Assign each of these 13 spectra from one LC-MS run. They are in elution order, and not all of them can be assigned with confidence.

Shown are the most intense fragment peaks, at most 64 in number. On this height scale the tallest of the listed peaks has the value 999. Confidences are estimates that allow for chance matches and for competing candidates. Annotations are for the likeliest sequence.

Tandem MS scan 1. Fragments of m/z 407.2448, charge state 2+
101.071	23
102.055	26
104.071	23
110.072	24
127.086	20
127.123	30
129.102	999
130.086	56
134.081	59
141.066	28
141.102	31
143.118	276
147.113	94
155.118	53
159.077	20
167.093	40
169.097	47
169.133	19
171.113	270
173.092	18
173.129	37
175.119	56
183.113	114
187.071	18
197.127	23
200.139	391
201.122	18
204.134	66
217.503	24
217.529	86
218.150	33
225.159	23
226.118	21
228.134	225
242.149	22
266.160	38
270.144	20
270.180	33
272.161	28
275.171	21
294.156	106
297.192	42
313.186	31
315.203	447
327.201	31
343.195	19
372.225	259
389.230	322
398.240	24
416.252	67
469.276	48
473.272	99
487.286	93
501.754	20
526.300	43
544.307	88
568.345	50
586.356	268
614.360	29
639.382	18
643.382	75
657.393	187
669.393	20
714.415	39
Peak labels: y_1+ at 147.11, y_2+ at 218.15, y_3+ at 315.20, y_4+ at 416.25, y_5+ at 487.29, y_6+ at 586.36, y_7+ at 657.39, b_2+ at 228.13, b_3+ at 327.20, b_4+ at 398.24, y_1-NH3+ at 130.09, y_2-NH3+ at 201.12, y_3-H2O+ at 297.19, y_5-H2O+ at 469.28, y_6-H2O+ at 568.35, y_7-H2O+ at 639.38, a_1+ at 129.10, a_2+ at 200.14, internal PA-CO at 141.10, internal AV-CO at 143.12, internal PA at 169.10, internal AV at 171.11, internal AT at 173.09, internal AVA at 242.15, internal ATP at 270.14, internal VAT at 272.16, internal AVAT at 343.20
Likeliest peptide: [+57.0215]-VAVATPAK
Confidence in the match: 70%

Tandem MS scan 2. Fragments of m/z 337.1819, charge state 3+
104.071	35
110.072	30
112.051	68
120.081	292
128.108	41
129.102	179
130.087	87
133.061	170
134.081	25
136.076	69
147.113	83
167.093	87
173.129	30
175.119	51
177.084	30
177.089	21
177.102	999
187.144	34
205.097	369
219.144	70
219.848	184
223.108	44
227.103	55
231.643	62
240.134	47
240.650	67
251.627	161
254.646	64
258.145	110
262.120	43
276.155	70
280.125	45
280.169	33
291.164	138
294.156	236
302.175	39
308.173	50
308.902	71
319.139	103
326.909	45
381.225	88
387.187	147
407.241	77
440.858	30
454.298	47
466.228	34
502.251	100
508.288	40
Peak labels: y_1+ at 147.11, y_2+ at 276.16, y_4+ at 502.25, y_4++ at 251.63, b_2+ at 294.16, b_3+ at 407.24, b_4+ at 508.29, b_4++ at 254.65, y_1-NH3+ at 130.09, y_2-H2O+ at 258.15, y_3-H2O+ at 387.19, a_1+ at 129.10, imm. H at 110.07
Likeliest peptide: [+57.0215]-VHLTPEEK
Confidence in the match: 40%
Runners-up: VH[+57.0215]LTPEEK, 30%
The peaks do not settle the modification site.

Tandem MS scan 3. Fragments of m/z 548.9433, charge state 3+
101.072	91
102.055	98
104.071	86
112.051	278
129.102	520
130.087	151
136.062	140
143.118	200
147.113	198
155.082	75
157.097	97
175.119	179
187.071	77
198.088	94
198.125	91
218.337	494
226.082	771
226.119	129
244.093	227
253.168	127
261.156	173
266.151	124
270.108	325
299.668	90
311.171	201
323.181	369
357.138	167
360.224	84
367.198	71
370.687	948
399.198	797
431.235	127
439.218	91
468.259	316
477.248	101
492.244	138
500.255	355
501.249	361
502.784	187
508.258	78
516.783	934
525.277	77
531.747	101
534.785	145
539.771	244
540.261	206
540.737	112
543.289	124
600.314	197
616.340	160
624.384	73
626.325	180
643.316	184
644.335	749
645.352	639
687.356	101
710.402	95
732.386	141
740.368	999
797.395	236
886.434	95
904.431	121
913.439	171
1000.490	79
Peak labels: y_1+ at 147.11, y_2+ at 261.16, y_3+ at 360.22, y_6+ at 645.35, y_6++ at 323.18, y_7+ at 732.39, y_9+ at 904.43, y_10++ at 501.25, b_4+ at 543.29, b_5+ at 644.34, b_8+ at 913.44, y_1-H2O+ at 129.10, y_1-NH3+ at 130.09, y_9-H2O+ at 886.43, y_10-H2O++ at 492.24, b_2-NH3+ at 253.17, b_4-H2O+ at 525.28, b_5-H2O+ at 626.33, b_10-H2O++ at 540.26, a_5+ at 616.34, internal PGD at 270.11, internal PGDS at 357.14
Likeliest peptide: LRE[+57.0215]STPGDSPSTVNK
Confidence in the match: 55%
Runners-up: [+57.0215]-LRESTPGDSPSTVNK, 15%
The peaks do not settle the modification site.

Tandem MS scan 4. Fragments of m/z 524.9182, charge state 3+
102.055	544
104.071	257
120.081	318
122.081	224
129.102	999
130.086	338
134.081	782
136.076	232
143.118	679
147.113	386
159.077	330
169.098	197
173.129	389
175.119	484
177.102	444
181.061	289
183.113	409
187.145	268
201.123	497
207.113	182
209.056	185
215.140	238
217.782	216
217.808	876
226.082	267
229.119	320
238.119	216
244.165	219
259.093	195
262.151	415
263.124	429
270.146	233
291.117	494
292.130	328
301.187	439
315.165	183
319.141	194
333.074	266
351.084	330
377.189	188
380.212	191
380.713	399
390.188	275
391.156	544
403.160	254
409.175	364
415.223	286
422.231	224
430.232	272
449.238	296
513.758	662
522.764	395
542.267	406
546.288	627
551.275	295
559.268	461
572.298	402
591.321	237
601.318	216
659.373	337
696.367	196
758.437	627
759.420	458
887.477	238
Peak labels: y_1+ at 147.11, y_2+ at 244.17, y_3+ at 301.19, y_4+ at 430.23, y_5+ at 559.27, y_9++ at 522.76, y_10++ at 572.30, y_1-H2O+ at 129.10, y_1-NH3+ at 130.09, y_8-H2O++ at 449.24, y_9-H2O++ at 513.76, b_2-H2O+ at 226.08, a_1+ at 102.06
Likeliest peptide: ENE[+57.0215]VEEVKEEGPK
Confidence in the match: 45%
Runners-up: [+57.0215]-ENEVEEVKEEGPK, 10%; E[+57.0215]NEVEEVKEEGPK, 5%; ENEVEE[+57.0215]VKEEGPK, 5%
The peaks do not settle the modification site.

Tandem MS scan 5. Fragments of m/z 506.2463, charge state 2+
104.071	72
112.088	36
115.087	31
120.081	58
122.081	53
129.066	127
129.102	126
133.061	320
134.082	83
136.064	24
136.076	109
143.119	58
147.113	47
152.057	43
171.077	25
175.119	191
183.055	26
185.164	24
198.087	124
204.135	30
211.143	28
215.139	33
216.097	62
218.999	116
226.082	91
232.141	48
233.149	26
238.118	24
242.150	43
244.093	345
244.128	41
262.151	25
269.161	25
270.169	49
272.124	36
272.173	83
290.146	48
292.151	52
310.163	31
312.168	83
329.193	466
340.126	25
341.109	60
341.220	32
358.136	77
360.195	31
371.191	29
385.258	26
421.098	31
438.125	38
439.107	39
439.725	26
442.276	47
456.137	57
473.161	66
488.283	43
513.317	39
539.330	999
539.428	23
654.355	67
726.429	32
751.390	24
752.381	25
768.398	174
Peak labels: y_1+ at 175.12, y_2+ at 232.14, y_3+ at 329.19, y_4+ at 442.28, y_5+ at 539.33, y_5++ at 270.17, y_6+ at 654.36, y_7+ at 768.40, b_2+ at 244.09, b_3+ at 358.14, b_4+ at 473.16, y_3-NH3+ at 312.17, y_8-H2O++ at 439.73, b_2-H2O+ at 226.08, b_3-H2O+ at 340.13, b_3-NH3+ at 341.11, b_4-NH3+ at 456.14, a_2+ at 216.10, internal PL at 211.14, imm. R-NH3 at 112.09
Likeliest peptide: N[+0.9840]QNDPLPGR
Confidence in the match: 80%
Runners-up: NQ[+0.9840]NDPLPGR, 20%
The peaks do not settle the modification site.
Source protein: Cold shock domain-containing protein E1 (CSDE1, O75534)

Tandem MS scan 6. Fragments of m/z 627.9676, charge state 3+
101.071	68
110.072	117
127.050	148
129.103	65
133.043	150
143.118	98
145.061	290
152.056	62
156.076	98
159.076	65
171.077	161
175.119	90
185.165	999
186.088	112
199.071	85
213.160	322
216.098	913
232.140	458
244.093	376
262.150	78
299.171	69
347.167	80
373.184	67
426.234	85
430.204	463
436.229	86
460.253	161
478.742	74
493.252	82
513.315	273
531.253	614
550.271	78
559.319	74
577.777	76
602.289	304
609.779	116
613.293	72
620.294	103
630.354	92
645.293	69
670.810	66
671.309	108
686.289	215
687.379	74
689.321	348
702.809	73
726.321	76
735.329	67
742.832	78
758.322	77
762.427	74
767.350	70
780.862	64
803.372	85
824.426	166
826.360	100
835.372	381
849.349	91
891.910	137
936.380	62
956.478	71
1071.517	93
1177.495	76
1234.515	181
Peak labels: y_1+ at 175.12, y_3+ at 373.18, y_4+ at 430.20, y_5+ at 531.25, y_6+ at 602.29, y_7+ at 689.32, y_8+ at 849.35, y_9+ at 936.38, y_12+ at 1177.50, y_13+ at 1234.52, y_14++ at 686.29, y_15++ at 742.83, y_17++ at 835.37, y_18++ at 891.91, b_2+ at 213.16, b_8+ at 762.43, y_7-H2O+ at 671.31, y_17-H2O++ at 826.36, a_2+ at 185.17, internal SA at 159.08, internal TN[-17.0265]-CO at 171.08, internal GQ at 186.09, internal TN[-17.0265] at 199.07, internal LGQ at 299.17, internal GQLH at 436.23, imm. Q at 101.07, imm. H at 110.07, imm. C(cam) at 133.04
Likeliest peptide: VLGQLHGGPSSC[+57.0215]SATGTN[-17.0265]R
Confidence in the match: 70%

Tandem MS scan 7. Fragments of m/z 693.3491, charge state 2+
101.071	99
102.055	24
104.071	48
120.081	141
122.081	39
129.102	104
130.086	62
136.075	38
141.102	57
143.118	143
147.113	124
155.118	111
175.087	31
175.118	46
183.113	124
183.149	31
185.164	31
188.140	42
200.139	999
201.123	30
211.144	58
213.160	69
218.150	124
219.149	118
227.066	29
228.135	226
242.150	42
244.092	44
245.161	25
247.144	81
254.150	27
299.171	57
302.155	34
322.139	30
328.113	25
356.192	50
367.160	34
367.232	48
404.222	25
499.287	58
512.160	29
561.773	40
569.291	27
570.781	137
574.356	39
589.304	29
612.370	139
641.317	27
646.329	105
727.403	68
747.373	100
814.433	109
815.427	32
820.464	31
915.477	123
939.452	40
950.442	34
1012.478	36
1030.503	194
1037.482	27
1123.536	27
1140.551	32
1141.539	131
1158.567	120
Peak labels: y_1+ at 147.11, y_2+ at 218.15, y_5+ at 499.29, y_6+ at 612.37, y_7+ at 727.40, y_8+ at 814.43, y_9+ at 915.48, y_10+ at 1030.50, y_11+ at 1158.57, b_2+ at 228.14, b_3+ at 356.19, y_1-H2O+ at 129.10, y_1-NH3+ at 130.09, y_2-NH3+ at 201.12, y_11-H2O+ at 1140.55, y_11-NH3+ at 1141.54, y_11-H2O++ at 570.78, a_2+ at 200.14, internal IQ at 242.15, internal QD at 244.09, imm. Q at 101.07
Likeliest peptide: NIQDTSDLD[-18.0106]AIAK
Confidence in the match: 85%
Mass error: +0.2 ppm
Source protein: Constitutive coactivator of PPAR-gamma-like protein 1 (FAM120A, Q9NZB2)

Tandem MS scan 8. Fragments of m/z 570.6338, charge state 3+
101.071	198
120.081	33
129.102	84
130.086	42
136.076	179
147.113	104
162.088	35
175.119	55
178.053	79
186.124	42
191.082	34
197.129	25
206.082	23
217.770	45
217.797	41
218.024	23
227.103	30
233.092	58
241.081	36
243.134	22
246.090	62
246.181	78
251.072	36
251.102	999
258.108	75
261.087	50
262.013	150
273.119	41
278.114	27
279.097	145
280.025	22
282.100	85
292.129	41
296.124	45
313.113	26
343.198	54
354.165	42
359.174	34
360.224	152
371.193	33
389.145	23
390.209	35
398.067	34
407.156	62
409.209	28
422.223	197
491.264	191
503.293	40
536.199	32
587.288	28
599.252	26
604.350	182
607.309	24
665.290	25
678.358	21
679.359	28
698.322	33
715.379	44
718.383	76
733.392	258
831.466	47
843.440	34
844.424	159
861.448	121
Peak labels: y_1+ at 175.12, y_3+ at 390.21, y_4+ at 503.29, y_6+ at 718.38, y_7+ at 831.47, b_2+ at 273.12, b_6-H2O+ at 665.29, imm. Q at 101.07
Likeliest peptide: [+57.0215]-SQPEPSPVLSQLSQR
Confidence in the match: 40%

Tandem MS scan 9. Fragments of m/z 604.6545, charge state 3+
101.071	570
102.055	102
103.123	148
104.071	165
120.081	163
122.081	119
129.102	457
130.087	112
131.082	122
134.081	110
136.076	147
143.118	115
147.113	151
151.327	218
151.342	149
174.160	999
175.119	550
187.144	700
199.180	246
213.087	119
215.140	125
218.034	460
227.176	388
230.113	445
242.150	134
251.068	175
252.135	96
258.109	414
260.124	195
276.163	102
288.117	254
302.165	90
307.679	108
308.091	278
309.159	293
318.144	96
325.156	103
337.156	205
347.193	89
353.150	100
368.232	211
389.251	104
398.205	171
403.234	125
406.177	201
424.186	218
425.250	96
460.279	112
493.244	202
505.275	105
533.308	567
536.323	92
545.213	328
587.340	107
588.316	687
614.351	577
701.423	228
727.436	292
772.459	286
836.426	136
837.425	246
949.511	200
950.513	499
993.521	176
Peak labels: y_1+ at 147.11, y_3+ at 347.19, y_4+ at 460.28, y_6+ at 701.42, y_7+ at 772.46, b_2+ at 288.12, y_1-H2O+ at 129.10, y_1-NH3+ at 130.09, a_1+ at 131.08, a_2+ at 260.12, imm. Q at 101.07, imm. E at 102.06
Likeliest peptide: [+57.0215]-TEPTAQQNLALQLAEK
Confidence in the match: 30%
Runners-up: TE[+57.0215]PTAQQNLALQLAEK, 10%
The peaks do not settle the modification site.

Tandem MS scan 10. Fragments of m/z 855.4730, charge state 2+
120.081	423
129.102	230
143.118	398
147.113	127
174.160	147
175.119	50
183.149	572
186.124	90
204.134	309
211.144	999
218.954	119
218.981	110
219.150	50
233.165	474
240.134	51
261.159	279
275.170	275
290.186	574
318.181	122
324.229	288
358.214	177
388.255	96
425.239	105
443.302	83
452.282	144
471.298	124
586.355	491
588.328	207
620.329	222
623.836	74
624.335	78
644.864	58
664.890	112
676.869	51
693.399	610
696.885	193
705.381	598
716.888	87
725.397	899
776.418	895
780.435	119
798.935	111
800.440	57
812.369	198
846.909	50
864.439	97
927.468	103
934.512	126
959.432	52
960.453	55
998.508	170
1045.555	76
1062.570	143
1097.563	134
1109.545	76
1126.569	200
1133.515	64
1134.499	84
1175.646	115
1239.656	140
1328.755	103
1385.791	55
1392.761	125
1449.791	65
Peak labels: y_1+ at 147.11, y_2+ at 204.13, y_3+ at 275.17, y_4+ at 388.26, y_6+ at 586.36, y_7+ at 780.44, y_8+ at 927.47, y_9+ at 998.51, y_10+ at 1126.57, y_11+ at 1239.66, y_11++ at 620.33, y_12++ at 676.87, y_13+ at 1449.79, y_13++ at 725.40, y_14++ at 798.94, b_2+ at 261.16, b_3+ at 358.21, b_4+ at 471.30, y_1-H2O+ at 129.10, y_2-H2O+ at 186.12, y_9-CH4SO+ at 934.51, y_10-CH4SO+ at 1062.57, y_10-NH3+ at 1109.55, y_11-CH4SO+ at 1175.65, y_11-CH4SO++ at 588.33, y_13-CH4SO+ at 1385.79, y_13-CH4SO++ at 693.40, y_13-NH3++ at 716.89, a_2+ at 233.17, a_4+ at 443.30, internal PLI at 324.23, imm. F at 120.08
Likeliest peptide: LFPLIQAM[+15.9949]H[+57.0215]PTLAGK
Confidence in the match: 75%

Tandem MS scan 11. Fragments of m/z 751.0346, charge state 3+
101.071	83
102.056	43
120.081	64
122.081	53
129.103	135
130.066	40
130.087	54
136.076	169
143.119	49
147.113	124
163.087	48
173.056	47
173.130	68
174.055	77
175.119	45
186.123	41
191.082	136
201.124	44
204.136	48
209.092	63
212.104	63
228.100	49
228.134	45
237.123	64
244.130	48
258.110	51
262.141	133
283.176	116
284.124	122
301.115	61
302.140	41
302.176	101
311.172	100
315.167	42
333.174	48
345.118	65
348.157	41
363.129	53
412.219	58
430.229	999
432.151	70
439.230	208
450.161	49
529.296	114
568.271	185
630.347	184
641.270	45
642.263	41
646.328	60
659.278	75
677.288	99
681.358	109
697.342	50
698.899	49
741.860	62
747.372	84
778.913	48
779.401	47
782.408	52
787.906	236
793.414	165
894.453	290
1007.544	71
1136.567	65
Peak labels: y_1+ at 147.11, y_2+ at 262.14, y_3+ at 333.17, y_4+ at 430.23, y_5+ at 529.30, y_6+ at 630.35, y_7+ at 793.41, y_8+ at 894.45, y_9+ at 1007.54, y_10+ at 1136.57, y_15++ at 787.91, b_2+ at 173.06, b_3+ at 363.13, b_4+ at 450.16, b_7+ at 677.29, y_1-H2O+ at 129.10, y_1-NH3+ at 130.09, y_2-H2O+ at 244.13, y_3-H2O+ at 315.17, y_4-H2O+ at 412.22, y_15-H2O++ at 778.91, y_15-NH3++ at 779.40, b_3-H2O+ at 345.12, b_4-H2O+ at 432.15, b_7-H2O+ at 659.28, internal TV-CO at 173.13, internal TV at 201.12, internal PGG at 212.10, internal VQ at 228.13, internal QE at 258.11, internal PAD at 284.12, internal PGGV at 311.17, internal PGGVQ at 439.23, internal PGGVQE at 568.27, imm. Q at 101.07, imm. E at 102.06, imm. Y at 136.08
Likeliest peptide: GDW[+3.9949]SVGAPGGVQEITYTVPADK
Confidence in the match: 90%
Mass error: +0.7 ppm
Source protein: Far upstream element-binding protein 3 (FUBP3, Q96I24)

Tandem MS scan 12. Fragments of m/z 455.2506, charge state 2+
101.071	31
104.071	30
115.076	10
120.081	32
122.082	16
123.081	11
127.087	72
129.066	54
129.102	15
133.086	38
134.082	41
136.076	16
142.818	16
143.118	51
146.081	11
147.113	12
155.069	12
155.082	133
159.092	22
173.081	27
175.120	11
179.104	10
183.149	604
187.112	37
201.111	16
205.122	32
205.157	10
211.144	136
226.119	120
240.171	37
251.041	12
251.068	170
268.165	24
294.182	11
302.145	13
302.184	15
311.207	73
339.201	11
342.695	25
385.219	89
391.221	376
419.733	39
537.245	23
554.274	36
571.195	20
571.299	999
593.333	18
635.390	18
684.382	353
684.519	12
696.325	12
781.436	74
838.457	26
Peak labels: y_1+ at 175.12, y_3+ at 385.22, y_4+ at 571.30, y_5+ at 684.38, y_5++ at 342.70, y_6+ at 781.44, y_6++ at 391.22, y_7+ at 838.46, y_7++ at 419.73, b_2+ at 129.07, b_3+ at 226.12, b_4+ at 339.20, y_4-NH3+ at 554.27, a_2+ at 101.07, a_4+ at 311.21, internal GP-CO at 127.09, internal GP at 155.08, internal PI-CO at 183.15, internal PI at 211.14, internal GPI at 268.17, imm. W at 159.09
Likeliest peptide: AGPIWD[-18.0106]LR
Confidence in the match: 85%
Mass error: -0.2 ppm

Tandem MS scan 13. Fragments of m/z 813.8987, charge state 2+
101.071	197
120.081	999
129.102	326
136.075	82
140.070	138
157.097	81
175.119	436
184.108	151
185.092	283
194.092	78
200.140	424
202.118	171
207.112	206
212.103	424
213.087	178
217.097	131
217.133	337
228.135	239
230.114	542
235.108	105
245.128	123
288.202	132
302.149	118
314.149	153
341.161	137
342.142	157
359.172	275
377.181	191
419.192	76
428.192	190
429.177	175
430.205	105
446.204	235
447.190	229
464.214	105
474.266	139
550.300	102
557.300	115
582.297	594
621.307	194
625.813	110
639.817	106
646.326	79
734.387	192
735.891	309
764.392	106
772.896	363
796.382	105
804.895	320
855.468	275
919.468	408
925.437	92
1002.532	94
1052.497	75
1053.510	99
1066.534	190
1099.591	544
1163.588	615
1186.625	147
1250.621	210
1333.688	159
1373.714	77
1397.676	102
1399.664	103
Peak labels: y_1+ at 175.12, y_2+ at 288.20, y_3+ at 474.27, y_4+ at 621.31, y_5+ at 734.39, y_7+ at 919.47, y_8+ at 1066.53, y_9+ at 1163.59, y_9++ at 582.30, y_10+ at 1250.62, y_10++ at 625.81, y_11+ at 1397.68, b_2+ at 230.11, b_3+ at 377.18, b_4+ at 464.21, y_4-CH4SO+ at 557.30, y_7-CH4SO+ at 855.47, y_8-CH4SO+ at 1002.53, y_9-CH4SO+ at 1099.59, y_9-CH4SO++ at 550.30, y_10-CH4SO+ at 1186.63, y_11-CH4SO+ at 1333.69, b_2-H2O+ at 212.10, b_2-NH3+ at 213.09, b_3-H2O+ at 359.17, b_4-H2O+ at 446.20, b_4-NH3+ at 447.19, a_1+ at 101.07, a_2+ at 202.12, parent-H2O++ at 804.90, internal SP-CO at 157.10, internal SP at 185.09, internal FS-CO at 207.11, internal FS-H2O at 217.10, internal PF-CO at 217.13, internal FS at 235.11, internal PF at 245.13, internal PFG at 302.15, internal PFGQ at 430.21, imm. F at 120.08
Likeliest peptide: QTFSPFGQIM[+15.9949]E[+57.0215]IR
Confidence in the match: 90%
Mass error: -2.7 ppm

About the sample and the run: Material from Homo sapiens was analysed. The study maps RNA-binding proteins (the RBPome) of primary T helper cells by UV crosslinking followed by oligo-dT RNA interactome capture and orthogonal organic phase separation. This human RNA interactome capture subset compares UV-crosslinked with non-crosslinked CD4+ T cell blasts cultured under TH0 conditions from separate donors, plus one induced regulatory T cell sample. Sample conditions: material: CD4+ T helper cells (TH0 culture); treatment: UV crosslinking; extract: oligo-dT RNA interactome capture eluate, RNase treated. The protease used was trypsin. Which instrument and fragmentation? Q Exactive HF and HCD.